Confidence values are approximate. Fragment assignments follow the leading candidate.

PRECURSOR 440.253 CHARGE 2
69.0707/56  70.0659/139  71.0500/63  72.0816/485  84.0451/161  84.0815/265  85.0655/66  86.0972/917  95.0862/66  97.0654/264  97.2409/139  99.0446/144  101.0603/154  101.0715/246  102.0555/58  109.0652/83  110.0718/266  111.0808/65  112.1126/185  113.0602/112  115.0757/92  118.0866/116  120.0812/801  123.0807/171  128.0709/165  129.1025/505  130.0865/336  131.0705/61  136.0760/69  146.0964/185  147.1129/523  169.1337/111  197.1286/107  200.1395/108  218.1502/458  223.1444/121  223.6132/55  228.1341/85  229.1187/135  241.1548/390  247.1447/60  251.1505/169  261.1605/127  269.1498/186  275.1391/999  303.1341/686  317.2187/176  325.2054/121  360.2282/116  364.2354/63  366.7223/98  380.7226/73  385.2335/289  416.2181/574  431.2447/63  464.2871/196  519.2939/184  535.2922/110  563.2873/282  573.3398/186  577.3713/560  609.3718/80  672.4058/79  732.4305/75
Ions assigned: -
Possible peptides: unassigned

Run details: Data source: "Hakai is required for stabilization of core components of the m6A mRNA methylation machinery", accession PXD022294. The sample originates from Drosophila melanogaster. The study asks how the E3 ubiquitin ligase Hakai contributes to the m6A mRNA methyltransferase complex in Drosophila S2R+ cells. Proteome analyses compared Hakai-depleted cells with lacZ dsRNA control cells using SILAC forward and reverse label swaps, and label-free proteomes were acquired for control knockdowns. Sample conditions: strain: S2R+; material: cells; silac mix: Hakai knockdown (heavy) vs lacZ control knockdown (light), forward. Digestion was done with trypsin. Instrument: Q Exactive Plus (fragmentation by HCD).